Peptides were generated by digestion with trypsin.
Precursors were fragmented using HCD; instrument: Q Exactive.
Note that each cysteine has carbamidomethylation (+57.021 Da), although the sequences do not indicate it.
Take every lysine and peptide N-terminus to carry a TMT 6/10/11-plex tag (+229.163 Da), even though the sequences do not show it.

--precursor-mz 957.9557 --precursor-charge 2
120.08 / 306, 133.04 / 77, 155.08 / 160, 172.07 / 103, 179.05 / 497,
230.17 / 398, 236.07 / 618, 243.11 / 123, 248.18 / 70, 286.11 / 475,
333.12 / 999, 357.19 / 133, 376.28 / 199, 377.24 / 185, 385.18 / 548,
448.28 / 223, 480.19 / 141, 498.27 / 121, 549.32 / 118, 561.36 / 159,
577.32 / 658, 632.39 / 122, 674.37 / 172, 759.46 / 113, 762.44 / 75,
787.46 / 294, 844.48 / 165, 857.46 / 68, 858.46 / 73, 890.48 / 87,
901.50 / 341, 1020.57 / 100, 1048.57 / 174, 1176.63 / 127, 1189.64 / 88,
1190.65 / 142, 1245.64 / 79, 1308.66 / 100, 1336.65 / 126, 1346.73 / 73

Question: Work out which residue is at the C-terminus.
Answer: C (cysteine).

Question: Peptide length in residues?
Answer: 15 residues in total.

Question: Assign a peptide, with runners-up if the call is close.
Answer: FAEPIGGFQCVFPGC, high

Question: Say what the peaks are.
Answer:
- 120.08: imm(F)
- 133.04: imm(C(cam))
- 155.08: int. PG
- 179.05: y1
- 230.17: whole tag
- 236.07: y2
- 333.12: y3
- 377.24: b1
- 448.28: b2
- 480.19: y4
- 549.32: a3
- 577.32: b3
- 674.37: b4
- 759.46: a5
- 787.46: b5
- 844.48: b6
- 901.50: b7
- 1020.57: a8
- 1048.57: b8
- 1176.63: b9
- 1308.66: a10
- 1336.65: b10

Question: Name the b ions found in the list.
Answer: b1, b2, b3, b4, b5, b6, b7, b8, b9 and b10.